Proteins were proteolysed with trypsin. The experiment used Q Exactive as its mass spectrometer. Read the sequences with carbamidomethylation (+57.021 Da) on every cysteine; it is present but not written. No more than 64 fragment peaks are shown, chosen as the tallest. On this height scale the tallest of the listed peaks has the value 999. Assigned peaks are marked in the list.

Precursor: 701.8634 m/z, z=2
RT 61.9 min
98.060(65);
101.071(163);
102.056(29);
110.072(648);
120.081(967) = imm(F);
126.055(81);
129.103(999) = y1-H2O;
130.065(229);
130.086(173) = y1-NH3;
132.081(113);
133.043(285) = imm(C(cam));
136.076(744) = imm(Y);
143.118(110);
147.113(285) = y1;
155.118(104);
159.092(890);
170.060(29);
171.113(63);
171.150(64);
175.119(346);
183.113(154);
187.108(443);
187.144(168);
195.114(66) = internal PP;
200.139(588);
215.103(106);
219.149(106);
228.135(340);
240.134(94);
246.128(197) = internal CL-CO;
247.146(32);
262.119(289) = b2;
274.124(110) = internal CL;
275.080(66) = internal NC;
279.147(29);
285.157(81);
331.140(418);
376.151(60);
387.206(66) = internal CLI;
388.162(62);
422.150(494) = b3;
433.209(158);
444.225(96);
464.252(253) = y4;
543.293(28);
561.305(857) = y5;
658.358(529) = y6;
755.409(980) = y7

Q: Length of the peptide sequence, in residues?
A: Length: 12 residues.

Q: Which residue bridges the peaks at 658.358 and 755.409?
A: The gap amounts to 97.051; the matching residue is proline (P) at residue mass 97.053.

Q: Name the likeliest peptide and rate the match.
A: FNCLIPPPPGYK, 0.99

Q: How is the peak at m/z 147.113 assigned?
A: You are looking at y1 at m/z 147.113, which corresponds to the last residue (K), charge 1+.

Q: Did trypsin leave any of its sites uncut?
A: None were missed.

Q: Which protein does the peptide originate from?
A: Probable methyltransferase PMT1 (At3g23300, Q8H118), residues 124 to 135 (shared; other genes: 1).

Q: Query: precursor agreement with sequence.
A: Since the calculated m/z is 701.8630, the error works out to +0.5 ppm.